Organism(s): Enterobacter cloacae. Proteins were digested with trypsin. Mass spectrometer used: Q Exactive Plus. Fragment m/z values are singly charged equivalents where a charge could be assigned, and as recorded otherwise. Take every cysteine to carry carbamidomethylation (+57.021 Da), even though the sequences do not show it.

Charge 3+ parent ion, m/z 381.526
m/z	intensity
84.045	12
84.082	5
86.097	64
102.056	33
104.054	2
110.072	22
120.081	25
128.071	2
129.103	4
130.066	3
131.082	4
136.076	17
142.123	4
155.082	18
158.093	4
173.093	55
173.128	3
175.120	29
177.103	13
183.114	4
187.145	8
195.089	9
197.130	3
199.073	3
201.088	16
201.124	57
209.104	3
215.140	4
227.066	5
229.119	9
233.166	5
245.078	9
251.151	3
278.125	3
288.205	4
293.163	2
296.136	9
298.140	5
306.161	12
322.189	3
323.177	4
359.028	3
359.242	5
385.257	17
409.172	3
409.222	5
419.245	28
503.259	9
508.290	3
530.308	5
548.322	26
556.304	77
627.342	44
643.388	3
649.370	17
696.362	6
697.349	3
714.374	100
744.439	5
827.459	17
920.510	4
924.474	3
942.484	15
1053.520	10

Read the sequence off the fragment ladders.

The neutral mass of the precursor (m/z 381.526, 3+) is 1141.556 Da.

Starting from water plus a proton (19.018), the y series reads from the C-terminus:
y1 175.120: +156.102 = R
y2 306.161: +131.041 = M
y3 419.245: +113.084 = L/I
y4 556.304: +137.059 = H
y5 627.342: +71.038 = A
y6 714.374: +87.032 = S
y7 827.459: +113.085 = L/I
y8 942.484: +115.025 = D
Delta mass, final y ion to intact peptide (MH+): 200.08 = a gap (could be A + E, in either order)

These singly charged ions give only part of the sequence: (200.08 Da)DLSAHLMR. I and L are not distinguished.

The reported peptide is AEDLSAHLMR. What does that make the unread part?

- AE: calculated 200.080, observed 200.08
Peptide mass: 1141.555 Da (calculated).

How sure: near certain, 99%
Peak annotations: y1 (175.120), y2 (306.161), y3 (419.245), y4 (556.304), y5 (627.342), y6 (714.374), y7 (827.459), y8 (942.484), b2 (201.088), y1-NH3 (158.093), y6-H2O (696.362), y6-NH3 (697.349), y8-H2O (924.474), y9-H2O (1053.520), a2 (173.093), internal-LS-CO (173.128), internal-LS-H2O (183.114), internal-LS (201.124), internal-AH (209.104), internal-ED-H2O (227.066), internal-DL (229.119), internal-ED (245.078), internal-HL (251.151), internal-SAH-H2O (278.125), internal-SAH (296.136), internal-AHL (322.189), internal-LSAH (409.222), immonium E-H2O (84.045), immonium L/I (86.097), immonium E (102.056), immonium M (104.054), immonium H (110.072)